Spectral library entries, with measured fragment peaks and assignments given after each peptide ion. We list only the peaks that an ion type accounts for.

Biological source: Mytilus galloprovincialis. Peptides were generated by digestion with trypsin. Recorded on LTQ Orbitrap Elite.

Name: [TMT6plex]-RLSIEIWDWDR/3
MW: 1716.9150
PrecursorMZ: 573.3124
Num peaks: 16
102.05 10 immonium E
159.09 100 immonium W
175.12 78 y1
302.11 23 int(WD)
476.22 67 y3
482.33 14 b2-NH3
569.36 40 b3-NH3
591.25 34 y4
682.44 21 b4-NH3
777.33 60 y5
800.51 35 a5
811.48 32 b5-NH3
828.51 40 b5
890.41 36 y6
1019.46 20 y7
1219.57 17 y9
Est. probability: 99%

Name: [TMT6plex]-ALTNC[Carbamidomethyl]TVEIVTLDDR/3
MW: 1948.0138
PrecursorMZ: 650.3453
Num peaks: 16
133.04 14 immonium C(cam)
175.12 33 y1
230.17 22 cleaved tag
290.15 67 y2
414.29 57 b2
497.33 15 b3-H2O
515.34 53 b3
619.30 36 y5
629.38 87 b4
718.37 61 y6
761.41 16 a5
789.41 28 b5
890.46 43 b6
960.50 100 y8
1118.57 25 b8
1160.62 21 y10
Est. probability: 99%

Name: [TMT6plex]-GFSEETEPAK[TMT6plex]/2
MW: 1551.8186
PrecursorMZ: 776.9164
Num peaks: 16
230.17 100 cleaved tag
287.19 28 b1
376.28 35 y1
406.26 21 a2
434.26 22 b2
521.29 9 b3
544.37 80 y3
622.34 24 a4
650.33 31 b4
673.40 10 y4
751.38 19 a5
774.45 37 y5
779.38 44 b5
880.42 42 b6
991.45 24 b7-H2O
1009.46 90 b7
Est. probability: 99%

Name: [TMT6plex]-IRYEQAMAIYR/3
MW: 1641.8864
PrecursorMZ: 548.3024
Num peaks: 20
101.07 8 immonium Q
104.05 12 immonium M
112.09 11 immonium R-NH3
136.08 75 immonium Y
158.09 23 y1-NH3
175.12 100 y1
230.17 86 cleaved tag
315.26 10 a1
321.16 25 y2-NH3
338.18 14 y2
343.26 11 b1
451.27 12 y3
482.33 26 b2-NH3
522.30 28 y4
561.30 10 b7(2+)
645.39 22 b3-NH3
653.34 27 y5
724.38 28 y6
835.41 13 y7-NH3
990.56 14 b6
Est. probability: 99%

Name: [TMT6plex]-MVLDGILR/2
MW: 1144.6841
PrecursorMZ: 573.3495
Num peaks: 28
112.09 5 immonium R-NH3
143.12 3 int(GI-CO)
158.09 12 y1-NH3
171.11 4 int(GI)
175.12 60 y1
229.12 2 int(LD)
230.17 46 cleaved tag
271.18 16 y2-NH3
286.14 7 int(LDG)
288.20 8 y2
328.19 2 int(VLD)
333.22 12 a1
361.21 34 b1
385.21 5 int(VLDG)
399.22 3 int(LDGI)
401.29 2 y3
432.28 7 a2
441.28 5 y4-NH3
458.31 94 y4
460.28 32 b2
545.37 3 a3
686.42 16 y6
688.39 47 b4
717.42 4 a5
745.41 100 b5
785.49 20 y7
830.50 25 a6
858.49 30 b6
Est. probability: 99%

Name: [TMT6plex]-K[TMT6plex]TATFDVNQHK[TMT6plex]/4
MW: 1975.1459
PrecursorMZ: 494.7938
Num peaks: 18
101.07 6 immonium Q
110.07 40 immonium H
120.08 14 immonium F
230.17 68 cleaved tag
364.15 3 int(TFD)
376.28 65 y1
380.26 4 b3(2+)
513.33 40 y2
624.37 11 y3-NH3
641.39 5 y3
738.41 3 y4-NH3
755.44 4 y4
832.57 4 a4
860.56 17 b4
1007.63 6 b5
1122.66 100 b6
1221.72 9 b7
1335.77 7 b8
Est. probability: 99%